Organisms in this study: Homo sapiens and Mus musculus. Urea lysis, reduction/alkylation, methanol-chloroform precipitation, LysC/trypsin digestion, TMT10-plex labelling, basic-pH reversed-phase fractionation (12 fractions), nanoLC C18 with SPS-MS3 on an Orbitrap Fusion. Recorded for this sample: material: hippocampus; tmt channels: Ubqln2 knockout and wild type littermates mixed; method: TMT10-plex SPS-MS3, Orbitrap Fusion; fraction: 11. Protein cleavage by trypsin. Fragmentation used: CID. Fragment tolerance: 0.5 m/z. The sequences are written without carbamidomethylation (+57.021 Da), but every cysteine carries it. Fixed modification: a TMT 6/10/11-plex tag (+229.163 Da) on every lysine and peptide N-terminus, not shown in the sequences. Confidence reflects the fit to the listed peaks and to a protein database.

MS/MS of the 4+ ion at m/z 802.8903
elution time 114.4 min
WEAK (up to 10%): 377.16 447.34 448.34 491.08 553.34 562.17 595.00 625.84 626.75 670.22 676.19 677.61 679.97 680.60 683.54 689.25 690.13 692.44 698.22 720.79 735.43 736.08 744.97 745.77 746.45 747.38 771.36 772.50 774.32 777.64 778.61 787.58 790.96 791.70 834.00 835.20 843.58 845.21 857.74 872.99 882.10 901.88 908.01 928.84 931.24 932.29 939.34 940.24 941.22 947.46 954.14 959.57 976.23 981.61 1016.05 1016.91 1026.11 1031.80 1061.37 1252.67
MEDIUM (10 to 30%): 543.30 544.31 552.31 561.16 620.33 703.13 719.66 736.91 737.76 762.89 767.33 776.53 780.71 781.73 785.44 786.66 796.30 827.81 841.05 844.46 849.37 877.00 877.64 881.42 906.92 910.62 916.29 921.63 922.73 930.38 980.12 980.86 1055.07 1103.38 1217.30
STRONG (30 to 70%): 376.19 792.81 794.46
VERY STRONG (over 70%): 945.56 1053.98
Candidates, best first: {"MGQAGSTISNSHAQPFDFPDDSQNAK": 0.99}
Mods: only the fixed ones | Molecular formula: C131[13C]8H212N36[15N]2O47S | Share of listed intensity explained: 25% | Organism: Mus musculus | Measured neutral mass: 3207.532 Da
Marked peaks: 376.19 -> y1, 377.16 -> y1 M+1, 447.34 -> y2, 552.31 -> y8++, 561.16 -> y3, 562.17 -> y3 M+1, 689.25 -> y4, 776.53 -> y5, 777.64 -> y5 M+1, 922.73 -> b16++, 980.12 -> b17++, 1016.91 -> y16++, 1053.98 -> b18++, 1103.38 -> y8, 1217.30 -> b21++